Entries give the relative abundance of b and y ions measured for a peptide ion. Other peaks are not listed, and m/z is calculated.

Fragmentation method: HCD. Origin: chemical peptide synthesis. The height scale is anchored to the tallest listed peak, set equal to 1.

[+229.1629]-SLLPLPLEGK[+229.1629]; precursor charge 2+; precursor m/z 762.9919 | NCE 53
317.202 | 1.00 <b1>,
376.276 | 0.05 <y1>,
430.286 | 0.47 <b2>,
433.297 | 0.15 <y2>,
543.370 | 0.16 <b3>,
562.340 | 0.06 <y3>,
640.423 | 0.01 <b4>,
675.424 | 0.03 <y4>,
772.477 | 0.06 <y5>

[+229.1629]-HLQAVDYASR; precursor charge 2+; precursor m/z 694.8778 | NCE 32
175.119 | 0.22 <y1>,
367.229 | 0.44 <b1>,
447.256 | 0.22 <b6++>,
480.313 | 0.22 <b2>,
496.251 | 1.00 <y4>,
528.787 | 0.06 <b7++>,
608.372 | 0.17 <b3>,
611.278 | 0.06 <y5>,
679.409 | 0.11 <b4>,
710.347 | 0.06 <y6>,
778.477 | 0.11 <b5>,
781.384 | 0.17 <y7>,
893.504 | 0.78 <b6>,
909.442 | 0.28 <y8>,
1022.527 | 0.50 <y9>,
1056.568 | 0.06 <b7>,
1127.605 | 0.06 <b8>,
1214.637 | 0.06 <b9>

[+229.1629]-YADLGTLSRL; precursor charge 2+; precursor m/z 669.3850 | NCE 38
132.102 | 0.02 <y1>,
288.203 | 0.04 <y2>,
375.235 | 0.04 <y3>,
393.234 | 0.30 <b1>,
464.271 | 0.11 <b2>,
488.319 | 0.03 <y4>,
579.298 | 1.00 <b3>,
589.367 | 0.03 <y5>,
603.838 | 0.28 <b9++>,
646.388 | 0.38 <y6>,
692.382 | 0.12 <b4>,
749.403 | 0.22 <b5>,
759.472 | 0.78 <y7>,
850.451 | 0.31 <b6>,
874.499 | 0.08 <y8>,
945.536 | 0.23 <y9>,
963.535 | 0.07 <b7>,
1050.567 | 0.07 <b8>

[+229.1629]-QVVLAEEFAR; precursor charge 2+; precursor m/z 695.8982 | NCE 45
175.119 | 0.86 <y1>,
246.156 | 0.12 <y2>,
358.229 | 1.00 <b1>,
393.224 | 0.34 <y3>,
457.297 | 0.70 <b2>,
522.267 | 0.20 <y4>,
556.366 | 0.61 <b3>,
651.310 | 0.04 <y5>,
669.450 | 0.38 <b4>,
722.347 | 0.07 <y6>,
740.487 | 0.20 <b5>,
835.431 | 0.07 <y7>,
869.529 | 0.15 <b6>,
934.499 | 0.07 <y8>,
998.572 | 0.04 <b7>,
1033.568 | 0.06 <y9>

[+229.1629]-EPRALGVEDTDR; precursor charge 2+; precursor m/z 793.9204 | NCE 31
175.119 | 0.69 <y1>,
359.213 | 0.15 <b1>,
391.194 | 0.54 <y3>,
506.221 | 0.08 <y4>,
614.818 | 1.00 <y11++>,
706.865 | 0.23 <b11++>,
1081.620 | 0.08 <b8>,
1196.647 | 0.46 <b9>,
1412.722 | 0.46 <b11>

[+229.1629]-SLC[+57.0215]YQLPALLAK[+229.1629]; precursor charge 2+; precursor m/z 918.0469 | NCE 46
317.202 | 1.00 <b1>,
376.276 | 0.43 <y1>,
430.286 | 0.58 <b2>,
447.313 | 0.45 <y2>,
560.397 | 0.19 <y3>,
590.317 | 0.99 <b3>,
673.481 | 0.08 <y4>,
744.518 | 0.04 <y5>,
753.380 | 0.37 <b4>,
841.571 | 0.13 <y6>,
881.439 | 0.47 <b5>,
954.655 | 0.01 <y7>,
994.523 | 0.11 <b6>,
1162.613 | 0.01 <b8>

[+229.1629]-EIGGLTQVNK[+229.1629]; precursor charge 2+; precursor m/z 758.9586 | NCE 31
359.213 | 1.00 <b1>,
376.276 | 0.40 <y1>,
472.297 | 0.60 <b2>,
490.319 | 0.60 <y2>,
529.318 | 0.20 <b3>,
586.340 | 0.20 <b4>,
589.387 | 0.40 <y3>,
699.424 | 0.40 <b5>,
717.446 | 0.40 <y4>,
800.472 | 0.20 <b6>,
818.493 | 0.60 <y5>,
928.530 | 0.40 <b7>,
988.599 | 0.20 <y7>,
1027.599 | 0.40 <b8>,
1045.620 | 0.80 <y8>,
1141.641 | 0.20 <b9>,
1158.704 | 0.60 <y9>

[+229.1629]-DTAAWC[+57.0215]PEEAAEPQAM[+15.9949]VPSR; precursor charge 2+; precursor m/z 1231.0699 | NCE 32
175.119 | 0.06 <y1>,
345.197 | 0.32 <b1>,
359.204 | 0.35 <y3>,
446.245 | 0.19 <b2>,
458.272 | 0.10 <y4>,
517.282 | 0.45 <b3>,
588.319 | 1.00 <b4>,
605.308 | 0.03 <y5>,
676.345 | 0.03 <y6>,
774.398 | 0.71 <b5>,
901.456 | 0.55 <y8>,
934.429 | 0.90 <b6>,
1030.499 | 0.10 <y9>,
1031.482 | 0.03 <b7>,
1101.536 | 0.06 <y10>,
1160.524 | 0.10 <b8>,
1172.573 | 0.13 <y11>,
1289.567 | 0.10 <b9>,
1431.641 | 0.10 <b11>,
1527.711 | 0.19 <y14>,
1560.684 | 0.13 <b12>,
1687.741 | 0.06 <y15>

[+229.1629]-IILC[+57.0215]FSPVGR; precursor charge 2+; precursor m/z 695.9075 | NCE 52
175.119 | 0.48 <y1>,
232.140 | 0.16 <y2>,
331.209 | 0.03 <y3>,
343.254 | 1.00 <b1>,
428.262 | 0.20 <y4>,
456.338 | 0.72 <b2>,
468.242 | 0.02 <y8++>,
515.294 | 0.10 <y5>,
569.422 | 0.45 <b3>,
662.362 | 0.04 <y6>,
729.453 | 0.19 <b4>,
822.393 | 0.03 <y7>,
876.521 | 0.02 <b5>,
935.477 | 0.01 <y8>,
963.553 | 0.02 <b6>,
1048.561 | 0.02 <y9>

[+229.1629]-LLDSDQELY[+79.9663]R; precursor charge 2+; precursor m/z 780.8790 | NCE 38
175.119 | 0.75 <y1>,
343.254 | 0.92 <b1>,
418.149 | 0.14 <y2>,
456.338 | 0.35 <b2>,
531.233 | 0.38 <y3>,
571.365 | 1.00 <b3>,
658.397 | 0.13 <b4>,
660.275 | 0.05 <y4>,
773.424 | 0.86 <b5>,
788.334 | 0.25 <y5>,
901.483 | 0.24 <b6>,
903.361 | 0.06 <y6>,
990.393 | 0.67 <y7>,
1030.525 | 0.44 <b7>,
1105.420 | 0.16 <y8>,
1143.609 | 0.15 <b8>,
1218.504 | 0.24 <y9>

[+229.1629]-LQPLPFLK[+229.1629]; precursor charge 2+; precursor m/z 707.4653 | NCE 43
343.254 | 1.00 <b1>,
367.244 | 0.03 <y4++>,
376.276 | 0.52 <y1>,
471.313 | 0.91 <b2>,
472.313 | 0.19 <y6++>,
489.360 | 0.30 <y2>,
568.366 | 0.12 <b3>,
636.428 | 0.12 <y3>,
681.450 | 0.18 <b4>,
733.481 | 0.74 <y4>,
846.565 | 0.06 <y5>,
925.571 | 0.03 <b6>,
943.618 | 0.15 <y6>,
1038.655 | 0.01 <b7>

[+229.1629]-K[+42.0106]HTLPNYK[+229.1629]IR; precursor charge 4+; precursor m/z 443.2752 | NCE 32
175.119 | 0.05 <y1>,
269.171 | 0.16 <b2++>,
319.695 | 0.21 <b3++>,
340.545 | 0.06 <y6+++>,
376.237 | 0.02 <b4++>,
400.276 | 0.06 <b1>,
404.766 | 0.03 <y4++>,
461.787 | 0.06 <y5++>,
510.314 | 1.00 <y6++>,
537.335 | 0.07 <b2>,
566.856 | 0.09 <y7++>,
617.379 | 0.07 <y8++>,
638.382 | 0.03 <b3>

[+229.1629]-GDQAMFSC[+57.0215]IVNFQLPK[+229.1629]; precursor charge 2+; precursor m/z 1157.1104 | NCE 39
287.192 | 0.02 <b1>,
376.276 | 0.15 <y1>,
402.219 | 0.25 <b2>,
473.328 | 1.00 <y2>,
530.277 | 0.13 <b3>,
586.413 | 0.12 <y3>,
601.314 | 0.21 <b4>,
714.471 | 0.04 <y4>,
732.355 | 0.23 <b5>,
861.540 | 0.04 <y5>,
879.423 | 0.12 <b6>,
966.455 | 0.07 <b7>,
975.582 | 0.04 <y6>,
1074.651 | 0.02 <y7>,
1126.486 | 0.12 <b8>,
1239.570 | 0.07 <b9>,
1338.638 | 0.05 <b10>,
1452.681 | 0.04 <b11>,
1599.750 | 0.01 <b12>

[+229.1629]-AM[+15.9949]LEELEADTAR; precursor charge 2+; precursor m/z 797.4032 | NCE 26
175.119 | 0.29 <y1>,
246.156 | 0.04 <y2>,
301.207 | 0.24 <b1>,
347.204 | 1.00 <y3>,
448.243 | 0.05 <b2>,
462.231 | 0.02 <y4>,
533.268 | 0.33 <y5>,
561.327 | 0.05 <b3>,
690.369 | 0.11 <b4>,
775.394 | 0.32 <y7>,
819.412 | 0.17 <b5>,
904.437 | 0.14 <y8>,
932.496 | 0.11 <b6>,
1033.480 | 0.12 <y9>,
1061.539 | 0.29 <b7>,
1132.576 | 0.05 <b8>,
1146.564 | 0.13 <y10>,
1247.603 | 0.52 <b9>,
1293.599 | 0.08 <y11>,
1348.650 | 0.07 <b10>,
1419.688 | 0.08 <b11>